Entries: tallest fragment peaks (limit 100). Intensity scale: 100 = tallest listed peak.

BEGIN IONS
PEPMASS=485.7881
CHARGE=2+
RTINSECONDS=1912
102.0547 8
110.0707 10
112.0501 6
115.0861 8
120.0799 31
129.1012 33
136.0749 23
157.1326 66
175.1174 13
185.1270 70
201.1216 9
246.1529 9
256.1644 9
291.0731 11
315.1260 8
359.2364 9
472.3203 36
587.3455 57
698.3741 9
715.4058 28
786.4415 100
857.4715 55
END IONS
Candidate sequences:
1) LAAQDLLAR (confidence 99%)
Formula: C42H75N13O13; Monoisotopic mass: 969.5607 Da; Bonds covered: 8 of 8; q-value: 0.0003; Source protein: Glycerol-3-phosphate dehydrogenase [NAD(P)+] (gpsA, Q9KNT0); Location: 330-338; Species: Vibrio cholerae; Neutral mass: 969.562 Da; Order taken from the database: none
Identified fragments:
157.1326	a(2)
175.1174	y(1)
185.1270	b(2)
246.1529	y(2)
256.1644	b(3)
315.1260	AQD internal
359.2364	y(3)
472.3203	y(4)
587.3455	y(5)
698.3741	y(6)-NH3
715.4058	y(6)
786.4415	y(7)
857.4715	y(8)

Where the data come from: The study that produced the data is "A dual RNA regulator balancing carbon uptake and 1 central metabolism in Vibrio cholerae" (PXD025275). Species: Vibrio cholerae O1 biovar El Tor str. N16961. The sample: material: cell lysate immunoprecipitate; genotype: wild type with empty vector control; treatment: anti-FLAG pull-down; medium: LB; time: mid-log phase. The enzyme used for digestion was trypsin. Acquisition details: instrument Q Exactive Plus, fragmentation HCD.